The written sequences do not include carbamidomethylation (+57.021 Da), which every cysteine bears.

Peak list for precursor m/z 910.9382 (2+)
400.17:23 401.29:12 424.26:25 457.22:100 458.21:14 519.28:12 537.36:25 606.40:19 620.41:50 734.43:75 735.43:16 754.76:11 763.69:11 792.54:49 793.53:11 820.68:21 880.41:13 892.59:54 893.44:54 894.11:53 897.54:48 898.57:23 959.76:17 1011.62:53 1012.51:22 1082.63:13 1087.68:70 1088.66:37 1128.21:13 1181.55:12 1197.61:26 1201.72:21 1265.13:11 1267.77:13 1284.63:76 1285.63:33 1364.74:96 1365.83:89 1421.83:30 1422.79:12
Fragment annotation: y4 (400.17), y5 (457.22), y6 (620.41), y7 (734.43), y8 (897.54), y9 (1011.62), y10 (1197.61), y11 (1284.63), y13++ (763.69), b4 (424.26), b5 (537.36), b9 (1087.68), b10 (1201.72), b11 (1364.74), b12 (1421.83), y8-NH3 (880.41), b5-H2O (519.28), b6-H2O (606.40), b7-H2O (792.54), y5 M+1 (458.21), y7 M+1 (735.43), y8 M+1 (898.57), y9 M+1 (1012.51), b9 M+1 (1088.66), y11 M+1 (1285.63), b11 M+1 (1365.83), b12 M+1 (1422.79)
Best hit: [Formyl]-GPLQLSWNYNYGPAGR
Posterior probability: 40%
Next best: [Formyl]-GPIQLSWNYNYGPAGR, 40%
Mass alone cannot separate the I and L versions.

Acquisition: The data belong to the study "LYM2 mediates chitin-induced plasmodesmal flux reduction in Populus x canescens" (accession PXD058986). Sample from Populus tremula x Populus alba. Protein digestion was performed with trypsin. Run on LTQ Orbitrap Velos. Fragments were measured at unit resolution, so match them within 0.5 m/z.